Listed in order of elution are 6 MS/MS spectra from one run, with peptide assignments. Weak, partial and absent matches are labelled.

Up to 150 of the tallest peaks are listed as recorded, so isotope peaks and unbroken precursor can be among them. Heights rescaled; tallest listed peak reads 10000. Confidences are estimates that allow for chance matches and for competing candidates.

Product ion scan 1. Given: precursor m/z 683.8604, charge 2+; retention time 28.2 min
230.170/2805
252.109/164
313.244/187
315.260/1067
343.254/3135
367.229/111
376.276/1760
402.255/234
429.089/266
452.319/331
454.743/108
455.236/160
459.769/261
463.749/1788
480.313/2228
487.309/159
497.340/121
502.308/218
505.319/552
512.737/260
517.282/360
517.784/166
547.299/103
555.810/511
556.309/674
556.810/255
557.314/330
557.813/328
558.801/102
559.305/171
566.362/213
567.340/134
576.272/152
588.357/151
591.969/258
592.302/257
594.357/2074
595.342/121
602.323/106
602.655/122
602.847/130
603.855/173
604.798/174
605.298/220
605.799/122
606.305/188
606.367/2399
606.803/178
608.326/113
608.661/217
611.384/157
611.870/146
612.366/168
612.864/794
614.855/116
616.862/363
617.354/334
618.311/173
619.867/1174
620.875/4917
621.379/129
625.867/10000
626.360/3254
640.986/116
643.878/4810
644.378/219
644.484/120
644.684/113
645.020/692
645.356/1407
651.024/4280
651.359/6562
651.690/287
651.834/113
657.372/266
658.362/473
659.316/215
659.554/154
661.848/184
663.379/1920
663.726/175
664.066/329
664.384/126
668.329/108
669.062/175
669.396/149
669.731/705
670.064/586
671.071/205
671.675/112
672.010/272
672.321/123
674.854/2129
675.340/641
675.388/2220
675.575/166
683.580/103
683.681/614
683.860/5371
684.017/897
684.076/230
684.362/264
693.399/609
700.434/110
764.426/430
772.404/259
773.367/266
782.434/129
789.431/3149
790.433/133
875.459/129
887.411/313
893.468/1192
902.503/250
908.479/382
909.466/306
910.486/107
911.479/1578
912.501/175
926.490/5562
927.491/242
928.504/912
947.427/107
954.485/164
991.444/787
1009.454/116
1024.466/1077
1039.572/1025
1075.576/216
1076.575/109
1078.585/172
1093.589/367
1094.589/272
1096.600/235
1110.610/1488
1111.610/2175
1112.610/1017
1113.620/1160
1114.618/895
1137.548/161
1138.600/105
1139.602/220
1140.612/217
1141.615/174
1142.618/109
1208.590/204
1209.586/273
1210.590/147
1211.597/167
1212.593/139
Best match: (+229.16)-IHNS(+79.97)TEK(+229.16)
ID confidence: 99%
Could also be: none close
Fragment annotation:
230.170 whole tag
315.260 a1
343.254 b1
376.276 y1
452.319 a2
463.749 y6-H3PO4++
480.313 b2
487.309 y2-H2O
505.319 y2
512.737 y6++
566.362 a3
588.357 y3-H2O
594.357 b3
606.367 y3
663.379 b4-H3PO4
664.384 b4-H3PO4 13C
674.854 precursor-H2O++
675.388 y4-H3PO4
683.860 precursor++
684.362 precursor++ 13C
764.426 b5-H3PO4
773.367 y4
789.431 y5-H3PO4
790.433 y5-H3PO4 13C
887.411 y5
893.468 b6-H3PO4
926.490 y6-H3PO4
927.491 y6-H3PO4 13C
991.444 b6
1024.466 y6

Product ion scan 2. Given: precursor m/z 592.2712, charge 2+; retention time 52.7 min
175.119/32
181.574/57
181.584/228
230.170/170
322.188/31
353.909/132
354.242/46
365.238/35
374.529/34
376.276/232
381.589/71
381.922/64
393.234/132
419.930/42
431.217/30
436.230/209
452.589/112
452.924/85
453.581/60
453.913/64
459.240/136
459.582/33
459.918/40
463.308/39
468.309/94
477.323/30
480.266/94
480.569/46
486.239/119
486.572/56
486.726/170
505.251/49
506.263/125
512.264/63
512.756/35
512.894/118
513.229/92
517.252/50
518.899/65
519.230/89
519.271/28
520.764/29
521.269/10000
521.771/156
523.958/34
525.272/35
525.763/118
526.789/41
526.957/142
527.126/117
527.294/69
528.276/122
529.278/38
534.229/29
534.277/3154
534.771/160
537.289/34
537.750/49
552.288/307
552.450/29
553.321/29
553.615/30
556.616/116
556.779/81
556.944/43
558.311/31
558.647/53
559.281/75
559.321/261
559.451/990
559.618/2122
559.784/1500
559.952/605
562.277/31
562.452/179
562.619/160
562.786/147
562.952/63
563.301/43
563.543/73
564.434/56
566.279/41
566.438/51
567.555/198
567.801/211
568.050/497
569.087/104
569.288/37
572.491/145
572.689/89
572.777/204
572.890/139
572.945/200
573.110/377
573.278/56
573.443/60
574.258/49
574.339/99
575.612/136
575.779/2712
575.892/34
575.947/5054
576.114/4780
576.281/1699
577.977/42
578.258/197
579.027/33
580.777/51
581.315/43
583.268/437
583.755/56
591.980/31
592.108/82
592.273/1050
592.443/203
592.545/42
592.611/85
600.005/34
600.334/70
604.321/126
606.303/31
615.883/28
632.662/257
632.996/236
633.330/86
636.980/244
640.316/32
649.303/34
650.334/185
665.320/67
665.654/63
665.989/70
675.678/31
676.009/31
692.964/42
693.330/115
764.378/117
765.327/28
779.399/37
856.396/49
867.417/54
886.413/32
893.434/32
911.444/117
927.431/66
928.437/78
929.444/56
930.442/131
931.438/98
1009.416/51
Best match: (+229.16)-YSTS(+79.97)NFR
ID confidence: 50%
Could also be: (+229.16)-YS(+79.97)TSNFR 25%; (+229.16)-YST(+79.97)SNFR 15%
Same sequence; the site is what is uncertain.
Fragment annotation, assuming the first:
175.119 y1
230.170 whole tag
322.188 y2
365.238 a1
393.234 b1
436.230 y3
480.266 b2
505.251 y4-H3PO4
553.321 a3
563.301 b3-H2O
581.315 b3
583.268 precursor-H2O++
583.755 precursor-NH3++
592.273 precursor++
606.303 y5-H3PO4
650.334 b4-H3PO4
693.330 y6-H3PO4
764.378 b5-H3PO4
911.444 b6-H3PO4
1009.416 b6

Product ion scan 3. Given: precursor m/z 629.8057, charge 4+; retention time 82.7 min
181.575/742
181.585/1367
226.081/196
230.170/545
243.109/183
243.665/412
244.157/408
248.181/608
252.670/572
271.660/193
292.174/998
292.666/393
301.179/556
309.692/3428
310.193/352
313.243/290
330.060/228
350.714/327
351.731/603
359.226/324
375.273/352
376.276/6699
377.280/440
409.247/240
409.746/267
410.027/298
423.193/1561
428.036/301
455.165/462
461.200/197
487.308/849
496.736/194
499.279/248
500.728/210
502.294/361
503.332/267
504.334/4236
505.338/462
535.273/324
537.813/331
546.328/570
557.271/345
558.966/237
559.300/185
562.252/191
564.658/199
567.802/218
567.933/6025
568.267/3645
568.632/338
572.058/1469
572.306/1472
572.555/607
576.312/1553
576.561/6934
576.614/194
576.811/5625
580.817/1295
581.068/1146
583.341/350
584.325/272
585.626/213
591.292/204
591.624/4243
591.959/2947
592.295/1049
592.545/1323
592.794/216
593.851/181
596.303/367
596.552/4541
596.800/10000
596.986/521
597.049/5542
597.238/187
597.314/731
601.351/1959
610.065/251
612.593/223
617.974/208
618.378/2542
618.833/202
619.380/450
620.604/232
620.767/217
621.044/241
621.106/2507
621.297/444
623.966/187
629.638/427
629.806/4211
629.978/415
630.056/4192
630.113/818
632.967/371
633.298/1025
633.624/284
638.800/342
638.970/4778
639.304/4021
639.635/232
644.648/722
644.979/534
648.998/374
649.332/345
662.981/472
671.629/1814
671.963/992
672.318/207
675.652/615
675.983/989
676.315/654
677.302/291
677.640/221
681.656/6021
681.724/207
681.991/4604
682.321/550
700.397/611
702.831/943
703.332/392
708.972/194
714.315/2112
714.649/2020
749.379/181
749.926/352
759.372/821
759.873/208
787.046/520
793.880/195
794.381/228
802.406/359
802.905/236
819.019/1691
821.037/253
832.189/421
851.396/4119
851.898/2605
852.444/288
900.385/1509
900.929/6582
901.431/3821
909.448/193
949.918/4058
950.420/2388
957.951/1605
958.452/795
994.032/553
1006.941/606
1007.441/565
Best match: (+229.16)-EHSS(+79.97)IHLYQLS(+79.97)DVNQK(+229.16)
ID confidence: 50%
Could also be: (+229.16)-EHS(+79.97)SIHLYQLS(+79.97)DVNQK(+229.16) 45%
Same sequence; the site is what is uncertain.
Fragment annotation, assuming the first:
230.170 whole tag
244.157 y2-NH3++
252.670 y2++
301.179 y3-NH3++
309.692 y3++
310.193 y3++ 13C
350.714 y4-NH3++
359.226 y4++
376.276 y1
377.280 y1 13C
423.193 b5-H2O++
487.308 y2-NH3
500.728 b6++
504.334 y2
505.338 y2 13C
557.271 b7++
562.252 b11+++
601.351 y3-NH3
618.378 y3
619.380 y3 13C
629.806 precursor++++
630.056 precursor++++ 13C
638.800 b8++
671.629 b14+++
671.963 b14+++ 13C
702.831 b9++
703.332 b9++ 13C
714.315 b15+++
714.649 b15+++ 13C
759.372 b10++
759.873 b10++ 13C
793.880 b11-H3PO4++
794.381 b11-H3PO4++ 13C
851.396 b12-H3PO4++
851.898 b12-H3PO4++ 13C
900.385 b12++
900.929 b13-H3PO4++
901.431 b13-H3PO4++ 13C
949.918 b13++
950.420 b13++ 13C
957.951 b14-H3PO4++
958.452 b14-H3PO4++ 13C
1006.941 b14++
1007.441 b14++ 13C

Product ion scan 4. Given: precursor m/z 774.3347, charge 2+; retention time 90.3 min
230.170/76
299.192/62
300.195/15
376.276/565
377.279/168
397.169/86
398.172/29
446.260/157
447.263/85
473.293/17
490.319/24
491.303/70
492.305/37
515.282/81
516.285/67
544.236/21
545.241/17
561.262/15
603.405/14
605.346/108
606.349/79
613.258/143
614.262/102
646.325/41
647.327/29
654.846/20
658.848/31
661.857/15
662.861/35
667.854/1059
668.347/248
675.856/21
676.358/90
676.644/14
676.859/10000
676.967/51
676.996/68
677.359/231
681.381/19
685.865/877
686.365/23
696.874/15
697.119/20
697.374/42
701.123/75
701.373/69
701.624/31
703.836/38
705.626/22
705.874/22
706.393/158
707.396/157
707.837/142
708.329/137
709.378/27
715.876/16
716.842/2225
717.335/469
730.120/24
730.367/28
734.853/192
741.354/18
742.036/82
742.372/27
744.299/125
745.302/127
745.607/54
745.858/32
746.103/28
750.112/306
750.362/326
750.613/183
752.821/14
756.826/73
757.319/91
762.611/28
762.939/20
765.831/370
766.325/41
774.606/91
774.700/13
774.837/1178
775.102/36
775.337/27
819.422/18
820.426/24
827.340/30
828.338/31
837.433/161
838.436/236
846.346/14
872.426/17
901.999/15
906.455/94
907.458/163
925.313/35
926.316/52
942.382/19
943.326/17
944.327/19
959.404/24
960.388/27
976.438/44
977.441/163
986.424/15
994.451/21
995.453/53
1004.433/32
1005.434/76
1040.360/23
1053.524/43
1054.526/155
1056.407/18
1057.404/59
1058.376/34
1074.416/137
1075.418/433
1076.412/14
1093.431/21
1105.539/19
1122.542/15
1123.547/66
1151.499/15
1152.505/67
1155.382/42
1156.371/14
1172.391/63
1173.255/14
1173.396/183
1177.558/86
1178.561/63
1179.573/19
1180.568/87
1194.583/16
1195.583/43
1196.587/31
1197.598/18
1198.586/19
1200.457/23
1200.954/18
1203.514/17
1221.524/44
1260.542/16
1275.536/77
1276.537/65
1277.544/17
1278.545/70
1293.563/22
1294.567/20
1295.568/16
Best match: (+229.16)-S(+79.97)FS(+79.97)MTNDK(+229.16)
ID confidence: 90%
Could also be: none close
Fragment annotation:
230.170 whole tag
376.276 y1
377.279 y1 13C
397.169 b1
398.172 b1 13C
446.260 b2-H3PO4
447.263 b2-H3PO4 13C
473.293 y2-H2O
491.303 y2
492.305 y2 13C
544.236 b2
605.346 y3
606.349 y3 13C
613.258 b3-H3PO4
614.262 b3-H3PO4 13C
706.393 y4
744.299 b4-H3PO4
765.831 precursor-NH3++
819.422 y5-H2O
837.433 y5
906.455 y6-H3PO4
925.313 b5-H2O
943.326 b5
944.327 b5 13C
959.404 b6-H3PO4
986.424 y6-H2O
1004.433 y6
1040.360 b6-NH3
1053.524 y7-H3PO4
1074.416 b7-H3PO4
1151.499 y7
1155.382 b7-NH3
1172.391 b7

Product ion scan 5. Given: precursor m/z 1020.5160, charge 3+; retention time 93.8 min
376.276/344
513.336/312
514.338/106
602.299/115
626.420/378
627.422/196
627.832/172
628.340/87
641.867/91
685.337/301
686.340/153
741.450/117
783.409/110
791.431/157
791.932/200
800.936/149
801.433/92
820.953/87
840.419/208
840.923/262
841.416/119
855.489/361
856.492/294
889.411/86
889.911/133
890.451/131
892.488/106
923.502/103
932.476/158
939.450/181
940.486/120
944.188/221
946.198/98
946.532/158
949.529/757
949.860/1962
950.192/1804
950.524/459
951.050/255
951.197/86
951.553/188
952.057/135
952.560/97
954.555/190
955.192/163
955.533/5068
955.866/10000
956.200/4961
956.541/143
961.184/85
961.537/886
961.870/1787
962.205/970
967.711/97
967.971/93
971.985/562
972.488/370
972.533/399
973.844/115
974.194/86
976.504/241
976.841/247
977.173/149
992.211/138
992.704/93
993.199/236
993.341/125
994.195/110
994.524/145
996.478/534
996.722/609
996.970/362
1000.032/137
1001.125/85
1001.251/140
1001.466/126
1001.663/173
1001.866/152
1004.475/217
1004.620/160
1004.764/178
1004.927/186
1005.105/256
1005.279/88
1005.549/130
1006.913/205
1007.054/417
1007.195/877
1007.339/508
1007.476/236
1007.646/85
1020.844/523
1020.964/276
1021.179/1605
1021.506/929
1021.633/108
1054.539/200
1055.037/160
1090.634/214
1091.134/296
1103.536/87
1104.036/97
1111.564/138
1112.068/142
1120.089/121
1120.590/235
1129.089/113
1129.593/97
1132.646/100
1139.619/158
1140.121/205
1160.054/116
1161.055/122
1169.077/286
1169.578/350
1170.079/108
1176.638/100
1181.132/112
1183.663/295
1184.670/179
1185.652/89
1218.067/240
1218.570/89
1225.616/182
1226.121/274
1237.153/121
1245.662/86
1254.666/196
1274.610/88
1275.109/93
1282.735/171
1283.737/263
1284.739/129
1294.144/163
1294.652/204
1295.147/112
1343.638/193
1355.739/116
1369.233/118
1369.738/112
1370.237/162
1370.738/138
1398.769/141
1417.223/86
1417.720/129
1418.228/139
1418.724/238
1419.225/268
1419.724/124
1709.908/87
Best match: (+229.16)-NEET(+79.97)K(+229.16)LS(+79.97)EIDVTQVNDIHK(+229.16)
ID confidence: 90%
Could also be: none close
Fragment annotation:
376.276 y1
513.336 y2
514.338 y2 13C
602.299 b3
626.420 y3
627.422 y3 13C
641.867 y9++
685.337 b4-H3PO4
686.340 b4-H3PO4 13C
741.450 y4
840.419 b10-H3PO4++
840.923 b10-H3PO4++ 13C
855.489 y5
856.492 y5 13C
889.411 b10++
889.911 b10++ 13C
940.486 b12-H3PO4++
954.555 y6
1160.054 b15++
1183.663 y8
1184.670 y8 13C
1282.735 y9
1283.737 y9 13C
1284.739 y9 13C2
1294.144 y17++
1294.652 y17++ 13C
1295.147 y17++ 13C2

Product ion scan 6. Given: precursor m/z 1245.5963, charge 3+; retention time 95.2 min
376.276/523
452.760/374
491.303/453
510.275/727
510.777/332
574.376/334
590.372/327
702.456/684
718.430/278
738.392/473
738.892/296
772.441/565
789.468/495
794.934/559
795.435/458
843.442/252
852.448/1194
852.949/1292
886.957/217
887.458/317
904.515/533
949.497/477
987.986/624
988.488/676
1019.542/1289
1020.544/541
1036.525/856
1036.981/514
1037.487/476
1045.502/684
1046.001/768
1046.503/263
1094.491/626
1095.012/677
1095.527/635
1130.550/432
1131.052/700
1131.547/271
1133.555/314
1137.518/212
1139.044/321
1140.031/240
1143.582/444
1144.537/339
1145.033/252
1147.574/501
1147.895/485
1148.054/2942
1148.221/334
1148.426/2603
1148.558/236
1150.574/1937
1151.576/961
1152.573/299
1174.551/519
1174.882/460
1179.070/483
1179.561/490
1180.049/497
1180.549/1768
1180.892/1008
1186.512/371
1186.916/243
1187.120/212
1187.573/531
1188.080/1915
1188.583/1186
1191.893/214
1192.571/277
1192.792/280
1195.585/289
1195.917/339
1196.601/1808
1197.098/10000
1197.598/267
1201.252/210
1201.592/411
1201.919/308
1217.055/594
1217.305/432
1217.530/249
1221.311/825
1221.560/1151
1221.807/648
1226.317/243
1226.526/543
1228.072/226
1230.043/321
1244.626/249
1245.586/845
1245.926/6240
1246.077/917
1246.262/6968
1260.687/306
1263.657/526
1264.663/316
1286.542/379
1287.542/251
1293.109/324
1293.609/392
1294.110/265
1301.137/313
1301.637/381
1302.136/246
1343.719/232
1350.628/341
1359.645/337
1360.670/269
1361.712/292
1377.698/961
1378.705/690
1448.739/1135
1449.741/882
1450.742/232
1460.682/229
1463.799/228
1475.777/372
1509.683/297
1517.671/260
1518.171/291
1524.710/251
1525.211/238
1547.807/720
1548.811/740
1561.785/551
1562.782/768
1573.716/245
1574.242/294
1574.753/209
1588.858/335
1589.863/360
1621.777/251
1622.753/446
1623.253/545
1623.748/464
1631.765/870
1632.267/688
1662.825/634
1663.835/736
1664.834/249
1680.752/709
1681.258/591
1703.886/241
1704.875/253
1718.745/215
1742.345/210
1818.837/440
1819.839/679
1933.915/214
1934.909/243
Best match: (+229.16)-K(+229.16)DSDDQLTNIDS(+79.97)SDDVANINSC(+57.02)AQVDK(+229.16)
ID confidence: 90%
Could also be: (+229.16)-K(+229.16)DSDDQLTNIDSS(+79.97)DDVANINSC(+57.02)AQVDK(+229.16) 5%
Same sequence; the site is what is uncertain.
Fragment annotation, assuming the first:
376.276 y1
452.760 b4++
491.303 y2
510.275 b5++
510.777 b5++ 13C
590.372 y3
702.456 b2
718.430 y4
738.392 b9++
738.892 b9++ 13C
772.441 y5-NH3
789.468 y5
794.934 b10++
795.435 b10++ 13C
843.442 b11-H2O++
852.448 b11++
852.949 b11++ 13C
886.957 b12-H3PO4++
887.458 b12-H3PO4++ 13C
904.515 b4
949.497 y6
987.986 b14-H3PO4++
988.488 b14-H3PO4++ 13C
1019.542 b5
1020.544 b5 13C
1036.525 y7
1036.981 b14++
1037.487 b14++ 13C
1045.502 b15-H3PO4++
1046.001 b15-H3PO4++ 13C
1046.503 b15-H3PO4++ 13C2
1094.491 b15++
1130.550 b17-H3PO4++
1131.052 b17-H3PO4++ 13C
1131.547 b17-H3PO4++ 13C2
1133.555 y8-NH3
1150.574 y8
1151.576 y8 13C
1152.573 y8 13C2
1187.573 b18-H3PO4++
1260.687 b7
1263.657 y9
1264.663 y9 13C
1293.109 b19++
1293.609 b19++ 13C
1294.110 b19++ 13C2
1301.137 b20-H3PO4++
1301.637 b20-H3PO4++ 13C
1302.136 b20-H3PO4++ 13C2
1343.719 b8-H2O
1360.670 y10-NH3
1377.698 y10
1378.705 y10 13C
1448.739 y11
1449.741 y11 13C
1450.742 y11 13C2
1475.777 b9
1547.807 y12
1548.811 y12 13C
1588.858 b10
1589.863 b10 13C
1622.753 b25++
1623.253 b25++ 13C
1623.748 b25++ 13C2
1662.825 y13
1663.835 y13 13C
1664.834 y13 13C2
1703.886 b11
1704.875 b11 13C
1933.915 y16-H3PO4
1934.909 y16-H3PO4 13C

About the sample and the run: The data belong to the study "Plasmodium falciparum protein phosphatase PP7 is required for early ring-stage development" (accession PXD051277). The sample was obtained from Plasmodium falciparum 3D7. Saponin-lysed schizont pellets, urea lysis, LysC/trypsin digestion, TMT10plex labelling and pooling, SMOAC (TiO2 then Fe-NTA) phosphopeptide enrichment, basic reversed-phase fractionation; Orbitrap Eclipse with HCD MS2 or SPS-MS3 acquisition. Sample details: strain: 3D7 DiCre PP7-HA:loxP; material: schizonts (saponin-lysed parasite pellet); medium: RPMI 1640 with Albumax II in human erythrocytes; extract: SMOAC phosphopeptide enrichment, basic reversed-phase fractionation; tmt channels: vehicle (DMSO) vs rapamycin-induced PP7 disruption, 5 each; fraction: fraction 4. Digest: trypsin. The measurements used Orbitrap Eclipse as the mass spectrometer and CID for fragmentation.